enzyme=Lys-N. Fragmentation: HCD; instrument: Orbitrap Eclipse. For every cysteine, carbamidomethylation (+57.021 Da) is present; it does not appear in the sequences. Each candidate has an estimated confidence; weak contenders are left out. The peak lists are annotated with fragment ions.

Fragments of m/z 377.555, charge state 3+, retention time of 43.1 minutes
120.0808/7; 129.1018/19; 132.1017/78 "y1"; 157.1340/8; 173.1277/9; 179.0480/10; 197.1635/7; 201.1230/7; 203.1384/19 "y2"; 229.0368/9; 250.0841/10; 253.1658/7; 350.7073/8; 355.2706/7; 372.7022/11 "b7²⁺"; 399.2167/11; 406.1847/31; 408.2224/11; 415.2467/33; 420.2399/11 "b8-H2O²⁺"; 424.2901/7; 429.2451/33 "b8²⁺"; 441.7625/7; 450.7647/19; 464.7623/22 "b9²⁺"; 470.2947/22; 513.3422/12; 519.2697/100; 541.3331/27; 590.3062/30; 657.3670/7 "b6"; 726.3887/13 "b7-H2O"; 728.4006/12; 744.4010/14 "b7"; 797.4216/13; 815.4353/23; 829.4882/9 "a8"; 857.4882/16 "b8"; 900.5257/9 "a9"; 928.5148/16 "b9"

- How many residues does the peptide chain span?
  It has 11 residues.

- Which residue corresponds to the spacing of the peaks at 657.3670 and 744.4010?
  Gap 87.0340: serine (S), residue mass 87.0320.

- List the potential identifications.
  KERSGVSLAAL
Match confidence: 99%

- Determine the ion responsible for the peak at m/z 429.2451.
  The identity of the m/z 429.2451 peak is b8²⁺: the first 8 residues (KERSGVSL), charge 2+.

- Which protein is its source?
  Histone H1.4 (H1-4, P10412), residues 52 to 62; number of other genes with the same peptide: 2.